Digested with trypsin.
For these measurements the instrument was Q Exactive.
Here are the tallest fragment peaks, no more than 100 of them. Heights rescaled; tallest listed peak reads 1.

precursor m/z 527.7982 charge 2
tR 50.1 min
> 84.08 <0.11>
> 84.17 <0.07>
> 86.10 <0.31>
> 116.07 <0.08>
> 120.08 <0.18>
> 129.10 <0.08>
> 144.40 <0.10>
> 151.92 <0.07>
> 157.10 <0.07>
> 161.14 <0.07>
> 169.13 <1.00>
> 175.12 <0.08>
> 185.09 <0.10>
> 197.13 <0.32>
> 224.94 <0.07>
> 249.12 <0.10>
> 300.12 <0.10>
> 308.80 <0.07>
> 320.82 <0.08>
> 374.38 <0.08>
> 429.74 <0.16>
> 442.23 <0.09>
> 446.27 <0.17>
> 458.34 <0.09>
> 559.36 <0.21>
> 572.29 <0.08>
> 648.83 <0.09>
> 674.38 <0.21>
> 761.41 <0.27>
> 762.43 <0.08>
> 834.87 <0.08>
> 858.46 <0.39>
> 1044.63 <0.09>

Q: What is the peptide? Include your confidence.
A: PVPSDIAISR (almost certain, 99%)

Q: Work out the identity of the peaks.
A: 86.10 -> immonium L/I, 157.10 -> internal-PS-CO, 169.13 -> a2+, 175.12 -> y1+, 185.09 -> internal-PS, 197.13 -> b2+, 300.12 -> internal-PSD, 429.74 -> y8++, 446.27 -> y4+, 559.36 -> y5+, 674.38 -> y6+, 761.41 -> y7+, 858.46 -> y8+

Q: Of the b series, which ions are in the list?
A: b2.

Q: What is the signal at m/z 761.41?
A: What appears at m/z 761.41 is y7+, namely the last 7 residues (SDIAISR), charge 1+.